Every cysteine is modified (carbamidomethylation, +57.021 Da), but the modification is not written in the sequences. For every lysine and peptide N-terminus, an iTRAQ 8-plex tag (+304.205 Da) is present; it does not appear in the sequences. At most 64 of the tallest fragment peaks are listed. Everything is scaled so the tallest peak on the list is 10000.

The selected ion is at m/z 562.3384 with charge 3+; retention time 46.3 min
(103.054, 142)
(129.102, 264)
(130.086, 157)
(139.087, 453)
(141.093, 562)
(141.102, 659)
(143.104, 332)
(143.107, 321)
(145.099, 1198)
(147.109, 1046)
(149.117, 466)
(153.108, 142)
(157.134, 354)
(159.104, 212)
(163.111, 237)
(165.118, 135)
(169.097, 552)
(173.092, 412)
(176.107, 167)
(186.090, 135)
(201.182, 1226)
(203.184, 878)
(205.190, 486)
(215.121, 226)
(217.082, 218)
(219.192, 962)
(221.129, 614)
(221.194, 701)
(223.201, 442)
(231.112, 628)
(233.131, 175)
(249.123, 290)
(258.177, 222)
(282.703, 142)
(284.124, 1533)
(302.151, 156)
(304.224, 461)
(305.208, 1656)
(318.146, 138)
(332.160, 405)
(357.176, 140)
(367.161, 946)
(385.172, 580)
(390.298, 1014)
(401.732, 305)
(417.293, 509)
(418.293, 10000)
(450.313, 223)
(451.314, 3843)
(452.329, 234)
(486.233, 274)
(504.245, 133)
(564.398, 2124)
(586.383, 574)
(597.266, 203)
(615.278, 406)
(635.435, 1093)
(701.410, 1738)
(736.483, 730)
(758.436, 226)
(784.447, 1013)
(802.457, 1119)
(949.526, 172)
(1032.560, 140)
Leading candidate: IPADTFTALK
Reliability: 0.99
Chemical formula: C64[13C]14H129N17[15N]2O21
Monoisotopic mass: 1684.0021 Da
Intensity explained: 65%
Backbone bonds with an ion: 8 of 9
Measured neutral mass: 1683.993 Da
Annotated peaks:
  141.102 int. PA-CO
  169.097 int. PA
  173.092 int. TA
  217.082 int. DT
  221.129 int. TF-CO
  231.112 int. TF-H2O
  249.123 int. TF
  282.703 y2^2+
  284.124 int. PAD
  305.208 whole tag
  385.172 int. PADT
  390.298 a1
  418.293 b1
  451.314 y1
  564.398 y2
  586.383 b3
  635.435 y3
  701.410 b4
  736.483 y4
  784.447 b5-H2O
  802.457 b5
  949.526 b6
  1032.560 b7-H2O

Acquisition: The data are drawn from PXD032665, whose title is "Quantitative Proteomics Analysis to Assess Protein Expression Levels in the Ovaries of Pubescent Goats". Source organism: Capra hircus. Sample details: strain: Anhui white goat; material: ovary; itraq mix: prepubertal and pubertal ovaries. enzyme=trypsin. The peptides were measured on Q Exactive HF.